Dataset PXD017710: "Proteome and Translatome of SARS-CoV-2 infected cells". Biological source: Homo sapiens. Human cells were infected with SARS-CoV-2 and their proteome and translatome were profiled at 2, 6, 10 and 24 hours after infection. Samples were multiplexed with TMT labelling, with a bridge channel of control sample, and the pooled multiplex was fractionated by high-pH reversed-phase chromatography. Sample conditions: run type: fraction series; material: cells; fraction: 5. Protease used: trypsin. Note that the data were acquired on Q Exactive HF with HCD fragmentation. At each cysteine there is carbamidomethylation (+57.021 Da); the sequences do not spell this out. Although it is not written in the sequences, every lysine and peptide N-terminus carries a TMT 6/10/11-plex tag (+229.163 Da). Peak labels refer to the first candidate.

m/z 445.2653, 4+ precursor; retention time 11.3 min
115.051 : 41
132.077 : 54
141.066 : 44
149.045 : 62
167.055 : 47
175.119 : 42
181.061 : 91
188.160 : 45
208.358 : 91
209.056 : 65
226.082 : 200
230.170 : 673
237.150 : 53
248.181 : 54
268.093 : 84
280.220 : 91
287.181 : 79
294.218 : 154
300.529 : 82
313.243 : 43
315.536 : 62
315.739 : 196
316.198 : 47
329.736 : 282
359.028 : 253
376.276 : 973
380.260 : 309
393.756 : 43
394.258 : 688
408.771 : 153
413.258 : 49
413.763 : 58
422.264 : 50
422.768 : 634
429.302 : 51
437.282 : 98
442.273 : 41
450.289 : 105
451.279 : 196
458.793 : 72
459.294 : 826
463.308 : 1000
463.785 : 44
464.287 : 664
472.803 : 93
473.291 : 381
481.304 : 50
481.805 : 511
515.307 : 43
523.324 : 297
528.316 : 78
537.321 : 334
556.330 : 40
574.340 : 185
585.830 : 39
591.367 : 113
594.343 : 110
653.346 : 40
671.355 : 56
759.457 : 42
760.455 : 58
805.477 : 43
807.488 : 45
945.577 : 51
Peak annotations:
376.276  y1
463.308  y2
591.367  y3
294.218  b1(2+)
329.736  b2(2+)
394.258  b3(2+)
422.768  b4(2+)
945.577  b5
473.291  b5(2+)
537.321  b6(2+)
594.343  b7(2+)
574.340  y3-NH3
287.181  y3-H2O(2+)
413.763  b4-H2O(2+)
464.287  b5-H2O(2+)
528.316  b6-H2O(2+)
585.830  b7-NH3(2+)
230.170  intact tag
Shortlist:
* KAEGTQNQSK, 0.99
Modified residues: only the fixed ones
Chemical formula: C67[13C]12H135N18[15N]3O24
Calculated mass: 1777.0302 Da
Precursor mass error: +1.0 ppm
Intensity explained: 56%